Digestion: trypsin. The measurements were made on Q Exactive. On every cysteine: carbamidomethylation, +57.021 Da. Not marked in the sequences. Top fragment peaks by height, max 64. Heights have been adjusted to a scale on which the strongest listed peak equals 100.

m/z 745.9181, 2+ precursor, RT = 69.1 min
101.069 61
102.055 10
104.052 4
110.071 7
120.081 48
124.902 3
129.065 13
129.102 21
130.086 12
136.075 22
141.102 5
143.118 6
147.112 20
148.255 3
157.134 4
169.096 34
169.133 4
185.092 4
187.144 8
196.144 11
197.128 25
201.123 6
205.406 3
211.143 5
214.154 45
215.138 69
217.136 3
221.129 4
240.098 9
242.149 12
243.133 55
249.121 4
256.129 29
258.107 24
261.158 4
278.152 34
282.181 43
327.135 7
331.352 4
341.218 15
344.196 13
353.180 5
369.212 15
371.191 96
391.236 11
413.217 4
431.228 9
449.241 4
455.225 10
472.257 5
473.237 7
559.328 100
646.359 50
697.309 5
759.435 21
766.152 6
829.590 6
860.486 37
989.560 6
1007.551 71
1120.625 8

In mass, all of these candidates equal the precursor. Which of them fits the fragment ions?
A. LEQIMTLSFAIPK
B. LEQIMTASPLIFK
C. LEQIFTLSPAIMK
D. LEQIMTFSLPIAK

C fits best. Matched b and y fragment ions: 5 for A, 5 for B, 11 for C and 5 for D.

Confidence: 99%
Annotation:
- y5, 559.328
- b3, 371.191
- y9, 1007.551
- a2, 215.138
- b2, 243.133
- y6, 646.359
- immonium F, 120.081
- int(QI-CO), 214.154
- int(PAI), 282.181
- y8, 860.486
- int(PA), 169.096
- y2, 278.152
- int(SPA), 256.129
- int(EQ), 258.107
- y1-H2O, 129.102
- y7, 759.435
- y1, 147.112
- int(LSPA), 369.212
- y1-NH3, 130.086
- int(QI), 242.149
- y3, 391.236
- immonium E, 102.055
- int(EQ-H2O), 240.098
- y10, 1120.625
- int(LS), 201.123
- int(PA-CO), 141.102
- b3-H2O, 353.180
- int(PAIM), 413.217
- int(IF), 261.158
- int(SP), 185.092
- int(FTLS), 449.241
- immonium M, 104.052
- int(FT), 249.121
- int(FT-CO), 221.129